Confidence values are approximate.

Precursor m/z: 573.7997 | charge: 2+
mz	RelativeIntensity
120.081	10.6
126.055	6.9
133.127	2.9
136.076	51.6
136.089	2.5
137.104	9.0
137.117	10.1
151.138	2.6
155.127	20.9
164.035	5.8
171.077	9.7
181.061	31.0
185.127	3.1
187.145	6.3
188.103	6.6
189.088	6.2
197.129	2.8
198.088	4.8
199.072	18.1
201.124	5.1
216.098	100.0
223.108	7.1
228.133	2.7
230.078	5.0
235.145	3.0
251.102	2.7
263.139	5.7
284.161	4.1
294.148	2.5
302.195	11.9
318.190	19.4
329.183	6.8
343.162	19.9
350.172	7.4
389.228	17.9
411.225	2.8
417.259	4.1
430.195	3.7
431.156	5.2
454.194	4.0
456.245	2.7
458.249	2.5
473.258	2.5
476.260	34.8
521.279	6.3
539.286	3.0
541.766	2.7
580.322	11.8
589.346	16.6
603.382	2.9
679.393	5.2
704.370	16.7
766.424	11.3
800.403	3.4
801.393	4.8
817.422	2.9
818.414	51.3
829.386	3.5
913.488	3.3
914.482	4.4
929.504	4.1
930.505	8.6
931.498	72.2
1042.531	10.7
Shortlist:
1) SQLNDISSFK[Label:13C(6)15N(2)], probability 99%
PTMs: a heavy SILAC label on K10
Chemical formula: C43[13C]6H79N11[15N]2O18
Theoretical neutral mass: 1145.5808 Da
Precursor mass error: +3.5 ppm
Intensity explained: 63%
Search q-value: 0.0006
Source protein: DCN1-like protein 5 (DCUN1D5, Q9BTE7)
Taxon: Homo sapiens
Measured neutral mass: 1145.585 Da
Residues whose order the peaks leave open: S1-Q2
Peaks accounted for: y1 at 155.13, y2 at 302.20, y3 at 389.23, y4 at 476.26, y5 at 589.35, y6 at 704.37, y7 at 818.41, y8 at 931.50, b2 at 216.10, b3 at 329.18, y1-H2O at 137.12, y4-H2O at 458.25, y7-H2O at 800.40, y7-NH3 at 801.39, y8-H2O at 913.49, y9-NH3 at 1042.53, y9-H2O++ at 521.28, b2-H2O at 198.09, b2-NH3 at 199.07, a2 at 188.10, int. IS at 201.12, int. LN at 228.13, int. ND at 230.08, int. LND at 343.16, int. NDIS at 430.20, int. LNDI at 456.25, imm(F) at 120.08

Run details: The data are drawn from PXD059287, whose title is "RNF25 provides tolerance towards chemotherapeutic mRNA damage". This one is from Homo sapiens. Recorded for this sample: strain: HAP1; material: cells; dose: 5 µM; time: 4 hours; extract: diGly (ubiquitin remnant) peptide enrichment. Enzymatic digestion was performed using trypsin. Fragment spectra were generated by HCD and measured on Q Exactive Plus.